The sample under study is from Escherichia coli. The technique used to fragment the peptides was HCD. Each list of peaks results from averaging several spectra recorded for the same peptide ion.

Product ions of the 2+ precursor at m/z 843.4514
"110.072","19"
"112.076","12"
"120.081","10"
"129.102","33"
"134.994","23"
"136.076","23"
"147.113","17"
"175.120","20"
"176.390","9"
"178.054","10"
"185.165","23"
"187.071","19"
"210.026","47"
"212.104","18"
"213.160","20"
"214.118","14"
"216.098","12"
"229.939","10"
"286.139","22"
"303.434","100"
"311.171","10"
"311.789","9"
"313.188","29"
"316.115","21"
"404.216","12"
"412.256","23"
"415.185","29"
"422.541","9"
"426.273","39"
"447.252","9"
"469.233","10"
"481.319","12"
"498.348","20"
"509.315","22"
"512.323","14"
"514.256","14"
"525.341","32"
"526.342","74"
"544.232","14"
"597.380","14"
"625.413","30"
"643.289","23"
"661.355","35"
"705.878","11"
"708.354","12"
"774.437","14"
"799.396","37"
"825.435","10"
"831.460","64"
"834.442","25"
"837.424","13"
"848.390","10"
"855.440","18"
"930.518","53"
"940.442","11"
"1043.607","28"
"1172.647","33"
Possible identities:
1. VGEEVEIVGIKET(fo)QK	more likely than not, 70%
2. VGEEVEIVGIK(fo)ETQK	less likely, 25%
The doubt is over which residue is modified.
Fragment assignments (best match): a2 at 129.102, y1 at 147.113, b3 at 286.139, int(GEE) at 316.115, y3 at 404.216, b4 at 415.185, b5 at 514.256, b6 at 643.289, y5 at 661.355, y6 at 774.437, y7 at 831.460, parent-H2O^2 at 834.442, b8-H2O at 837.424, b8 at 855.440, y8 at 930.518, y9 at 1043.607, y10 at 1172.647